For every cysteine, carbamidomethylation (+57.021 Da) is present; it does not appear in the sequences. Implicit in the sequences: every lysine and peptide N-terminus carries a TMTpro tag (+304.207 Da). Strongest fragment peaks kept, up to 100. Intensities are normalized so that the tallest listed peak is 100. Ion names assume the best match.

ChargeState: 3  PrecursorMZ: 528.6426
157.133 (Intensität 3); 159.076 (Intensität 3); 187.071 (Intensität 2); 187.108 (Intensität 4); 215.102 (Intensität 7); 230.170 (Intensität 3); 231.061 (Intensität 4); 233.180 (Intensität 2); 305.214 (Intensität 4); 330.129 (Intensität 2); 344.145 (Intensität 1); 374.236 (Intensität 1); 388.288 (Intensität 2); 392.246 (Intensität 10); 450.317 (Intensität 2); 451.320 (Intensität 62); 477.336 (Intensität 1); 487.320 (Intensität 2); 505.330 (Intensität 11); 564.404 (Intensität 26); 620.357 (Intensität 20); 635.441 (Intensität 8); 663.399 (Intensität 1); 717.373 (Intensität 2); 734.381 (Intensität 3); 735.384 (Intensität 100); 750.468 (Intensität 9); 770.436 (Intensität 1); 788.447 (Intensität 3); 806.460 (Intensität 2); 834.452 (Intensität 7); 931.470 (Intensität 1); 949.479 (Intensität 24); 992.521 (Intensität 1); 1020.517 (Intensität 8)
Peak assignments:
int DA-CO	159.076
int DA	187.071
int DV-CO	187.108
int DV	215.102
int DD	231.061
whole tag	305.214
int DDV	330.129
int LDD	344.145
b_1	392.246
y_1	451.320
a_2	477.336
b_2-H2O	487.320
b_2	505.330
y_2	564.404
b_3	620.357
y_3	635.441
b_4-H2O	717.373
b_4	735.384
y_4	750.468
a_5	806.460
b_5	834.452
b_6-H2O	931.470
b_6	949.479
a_7	992.521
b_7	1020.517
Best candidate: SLDDVDALK
How sure: 0.99
Mods: only the fixed ones | Elemental formula: C57[13C]14H120N12[15N]4O23 | Calculated monoisotopic mass: 1582.9063 Da | Error: -0.2 ppm | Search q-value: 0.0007 | Neutral mass: 1582.906 Da | Order not fixed by the main ion series: none

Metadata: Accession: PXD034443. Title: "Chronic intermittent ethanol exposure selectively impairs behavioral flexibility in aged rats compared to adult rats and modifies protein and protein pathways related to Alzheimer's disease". The material is from Rattus norvegicus. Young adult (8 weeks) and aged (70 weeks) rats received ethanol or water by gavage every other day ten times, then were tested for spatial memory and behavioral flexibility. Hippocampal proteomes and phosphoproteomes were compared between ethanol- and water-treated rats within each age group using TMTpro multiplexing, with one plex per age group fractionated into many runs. Sample conditions: material: hippocampus; time: aged (70 weeks old at start); tmt mix: ethanol gavage and water gavage rats; fraction: 20. Cleaved with trypsin. Acquisition instrument: Q Exactive HF.